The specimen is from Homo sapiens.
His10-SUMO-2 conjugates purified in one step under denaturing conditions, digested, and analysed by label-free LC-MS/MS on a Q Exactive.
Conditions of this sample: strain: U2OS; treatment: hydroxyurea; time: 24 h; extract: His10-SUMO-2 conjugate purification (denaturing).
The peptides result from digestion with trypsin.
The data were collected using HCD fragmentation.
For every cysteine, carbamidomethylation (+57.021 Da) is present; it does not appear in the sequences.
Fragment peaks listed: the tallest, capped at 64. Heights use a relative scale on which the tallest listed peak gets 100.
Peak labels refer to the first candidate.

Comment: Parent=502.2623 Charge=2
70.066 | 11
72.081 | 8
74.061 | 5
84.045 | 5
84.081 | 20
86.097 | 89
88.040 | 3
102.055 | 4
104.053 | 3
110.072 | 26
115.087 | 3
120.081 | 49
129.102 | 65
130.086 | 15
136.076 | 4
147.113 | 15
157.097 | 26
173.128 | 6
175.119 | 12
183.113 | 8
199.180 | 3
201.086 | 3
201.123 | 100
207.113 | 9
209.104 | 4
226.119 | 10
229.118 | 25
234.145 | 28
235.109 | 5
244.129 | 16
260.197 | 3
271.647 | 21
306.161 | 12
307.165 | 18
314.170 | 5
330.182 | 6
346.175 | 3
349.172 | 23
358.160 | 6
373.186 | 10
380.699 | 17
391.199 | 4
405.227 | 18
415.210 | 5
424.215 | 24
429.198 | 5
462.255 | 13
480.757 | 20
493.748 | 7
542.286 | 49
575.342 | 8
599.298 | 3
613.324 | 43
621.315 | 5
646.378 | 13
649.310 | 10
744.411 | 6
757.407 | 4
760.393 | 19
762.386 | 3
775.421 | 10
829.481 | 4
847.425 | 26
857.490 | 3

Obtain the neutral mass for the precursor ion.
By the relation M = (m/z − 1.00728) × 2, M is 1002.510 Da.

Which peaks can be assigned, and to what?
  175.119 y1 +R
  306.161 y2 +M
  405.227 y3 +V
  542.286 y4 +H
  271.647 y4^2+
  613.324 y5 +A
  307.165 y5^2+
  760.393 y6 +F
  380.699 y6^2+
  847.425 y7 +S
  424.215 y7^2+
  157.097 b1 +[Carbamyl]-L
  244.129 b2 +S
  391.199 b3 +F
  599.298 b5 +AH
  415.210 b7^2+ +VM
  226.119 b2-18
  373.186 b3-18
  129.102 a1
  493.748 prec-17^2+
  207.113 int. SF-28
  209.104 int. AH
  235.109 int. SF
  72.081 imm V
  86.097 imm L/I
  104.053 imm M
  110.072 imm H
  120.081 imm F

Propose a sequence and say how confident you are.
[Carbamyl]-LSFAHVMR, 0.99

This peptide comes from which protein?
Zinc finger MYM-type protein 4 (ZMYM4, Q5VZL5), residues 1402 to 1409.